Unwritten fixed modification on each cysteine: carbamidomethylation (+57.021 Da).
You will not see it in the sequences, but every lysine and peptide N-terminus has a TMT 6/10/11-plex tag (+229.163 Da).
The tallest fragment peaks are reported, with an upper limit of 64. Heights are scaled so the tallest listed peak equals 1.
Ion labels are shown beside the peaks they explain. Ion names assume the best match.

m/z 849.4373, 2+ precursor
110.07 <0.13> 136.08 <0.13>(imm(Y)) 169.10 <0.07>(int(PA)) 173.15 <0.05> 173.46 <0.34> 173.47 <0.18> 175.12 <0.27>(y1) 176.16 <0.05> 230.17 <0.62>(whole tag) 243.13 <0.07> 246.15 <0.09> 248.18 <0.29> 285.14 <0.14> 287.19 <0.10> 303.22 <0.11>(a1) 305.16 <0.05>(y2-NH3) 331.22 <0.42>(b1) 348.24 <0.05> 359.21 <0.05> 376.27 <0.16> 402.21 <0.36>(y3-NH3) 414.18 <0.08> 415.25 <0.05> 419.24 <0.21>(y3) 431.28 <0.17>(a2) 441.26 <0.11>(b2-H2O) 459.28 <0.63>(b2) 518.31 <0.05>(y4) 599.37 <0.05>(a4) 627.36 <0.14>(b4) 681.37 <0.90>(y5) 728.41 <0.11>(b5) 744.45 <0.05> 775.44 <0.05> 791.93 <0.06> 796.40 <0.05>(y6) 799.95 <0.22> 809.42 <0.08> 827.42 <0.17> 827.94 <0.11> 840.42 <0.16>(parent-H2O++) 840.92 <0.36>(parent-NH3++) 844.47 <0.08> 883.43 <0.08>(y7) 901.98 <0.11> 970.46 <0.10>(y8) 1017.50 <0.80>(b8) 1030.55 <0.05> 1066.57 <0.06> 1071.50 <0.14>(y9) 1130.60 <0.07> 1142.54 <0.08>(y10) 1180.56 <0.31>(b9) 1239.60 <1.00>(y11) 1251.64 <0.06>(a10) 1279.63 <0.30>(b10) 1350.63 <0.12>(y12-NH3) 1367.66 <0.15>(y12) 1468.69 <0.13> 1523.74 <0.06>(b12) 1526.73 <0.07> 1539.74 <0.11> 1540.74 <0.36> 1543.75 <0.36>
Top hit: TQPATSSDYVPFR, probability 0.99
Modified residues: only the fixed ones | Elemental formula: C73[13C]4H117N18[15N]O24 | Theoretical neutral mass: 1696.8623 Da | Error: -1.3 ppm | Intensity explained: 67% | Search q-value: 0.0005 | From protein: Uncharacterized protein (CTHT_0000870, G0RYX0) | Measured neutral mass: 1696.860 Da

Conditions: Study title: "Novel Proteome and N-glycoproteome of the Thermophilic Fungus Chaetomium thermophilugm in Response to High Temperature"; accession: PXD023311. organism=Thermochaetoides thermophila. The sample: strain: CGMCC 3.17990; material: mycelium; medium: CCM medium; time: 3 days growth; temperature: 30, 50 and 55 °C mixed in one TMT set; fraction: 5. The digestion used trypsin. Spectra were recorded on Q Exactive Plus using HCD fragmentation.